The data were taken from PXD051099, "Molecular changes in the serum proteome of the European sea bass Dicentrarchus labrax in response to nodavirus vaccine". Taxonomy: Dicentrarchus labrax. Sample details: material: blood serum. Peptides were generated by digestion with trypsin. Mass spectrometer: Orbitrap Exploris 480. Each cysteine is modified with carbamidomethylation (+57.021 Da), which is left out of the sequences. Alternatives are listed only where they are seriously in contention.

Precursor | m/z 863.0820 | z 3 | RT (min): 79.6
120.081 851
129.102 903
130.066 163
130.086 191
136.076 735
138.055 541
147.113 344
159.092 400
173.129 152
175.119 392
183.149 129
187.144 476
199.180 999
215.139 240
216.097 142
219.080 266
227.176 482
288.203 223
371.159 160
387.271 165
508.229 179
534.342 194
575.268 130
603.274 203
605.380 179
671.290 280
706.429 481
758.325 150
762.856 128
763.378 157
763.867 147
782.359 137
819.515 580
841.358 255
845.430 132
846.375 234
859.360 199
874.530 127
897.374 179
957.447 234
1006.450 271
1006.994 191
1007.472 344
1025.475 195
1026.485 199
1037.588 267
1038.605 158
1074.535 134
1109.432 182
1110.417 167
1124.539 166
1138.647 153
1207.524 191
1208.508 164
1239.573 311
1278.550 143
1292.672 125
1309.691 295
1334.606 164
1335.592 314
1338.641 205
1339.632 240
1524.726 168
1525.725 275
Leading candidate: HQNGAYSTFGSGAGNTW(diox)LTAFVLR (confidence 90%)
PTMs: dioxidation on W17; Elemental formula: C115H167N33O36; Calculated monoisotopic mass: 2586.2251 Da; Cleavages seen: 17 of 23; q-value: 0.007; Observed mass: 2586.224 Da; Order not shown by the fragments: H1-A5, G10-G12
Matched peaks: 175.119 is y1, 288.203 is y2, 387.271 is y3, 534.342 is y4, 605.380 is y5, 706.429 is y6, 819.515 is y7, 1037.588 is y8, 1138.647 is y9, 1309.691 is y11, 508.229 is b5, 671.290 is b6, 758.325 is b7, 859.360 is b8, 1006.450 is b9, 1207.524 is b12, 1278.550 is b13, 1335.592 is b14, 1292.672 is y11-NH3, 841.358 is b8-H2O, 187.144 is int. LT-CO, 215.139 is int. LT, 216.097 is int. NT, 120.081 is immonium F, 136.076 is immonium Y, 159.092 is immonium W